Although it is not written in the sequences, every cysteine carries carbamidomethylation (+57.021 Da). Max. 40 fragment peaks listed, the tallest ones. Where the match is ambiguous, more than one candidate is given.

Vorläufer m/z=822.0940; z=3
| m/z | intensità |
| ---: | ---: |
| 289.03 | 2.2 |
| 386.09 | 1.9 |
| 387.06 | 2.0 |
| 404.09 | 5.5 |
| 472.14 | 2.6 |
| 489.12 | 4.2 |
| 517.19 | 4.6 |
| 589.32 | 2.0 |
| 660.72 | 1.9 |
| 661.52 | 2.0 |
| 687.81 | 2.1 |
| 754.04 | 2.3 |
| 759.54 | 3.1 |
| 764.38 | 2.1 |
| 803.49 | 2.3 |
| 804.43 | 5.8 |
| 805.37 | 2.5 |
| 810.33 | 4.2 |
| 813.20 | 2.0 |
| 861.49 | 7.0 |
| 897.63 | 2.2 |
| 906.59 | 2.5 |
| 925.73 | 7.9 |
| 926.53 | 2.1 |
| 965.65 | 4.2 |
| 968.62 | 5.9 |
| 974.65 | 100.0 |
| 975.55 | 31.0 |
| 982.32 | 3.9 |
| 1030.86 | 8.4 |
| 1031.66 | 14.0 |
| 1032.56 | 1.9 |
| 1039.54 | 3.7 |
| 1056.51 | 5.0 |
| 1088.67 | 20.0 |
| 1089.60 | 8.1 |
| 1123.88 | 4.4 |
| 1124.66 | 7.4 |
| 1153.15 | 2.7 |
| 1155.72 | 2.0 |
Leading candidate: CGADIPSQEADK(+8)MFFLIEK(+8)IK(+8)
Certainty: 98%
Next best: nothing close
PTMs: a heavy SILAC label on K12, a heavy SILAC label on K19 and a heavy SILAC label on K21
Precursor mass error: -0.1 ppm
Bonds covered: 7 of 20
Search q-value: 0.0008
Protein: Interferon-induced GTP-binding protein Mx2 (MX2, P20592)
Protein positions: 407-427
Species: Homo sapiens
Measured neutral mass: 2463.260 Da
Order taken from the database: C1-A3, P6-E9, A10-F14, L16-I20
Interpreted peaks: {"b3": 289.03, "b4-H2O": 386.09, "b4": 404.09, "b5": 517.19, "y12²⁺": 754.04, "y6": 759.54, "y7": 906.59, "y16-H2O²⁺": 965.65, "y16²⁺": 974.65, "b18²⁺ or y17²⁺": 1030.86, "y18²⁺": 1088.67, "b20²⁺": 1155.72}

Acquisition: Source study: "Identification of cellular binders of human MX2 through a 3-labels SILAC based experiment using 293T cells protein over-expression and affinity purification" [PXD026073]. The sample comes from Homo sapiens. Sample details: strain: 293T; material: cell lysate; extract: streptavidin affinity purification. Proteins were cut into peptides with trypsin. Instrument used: LTQ Orbitrap Velos. The fragment scans are low resolution (about ±0.5 m/z).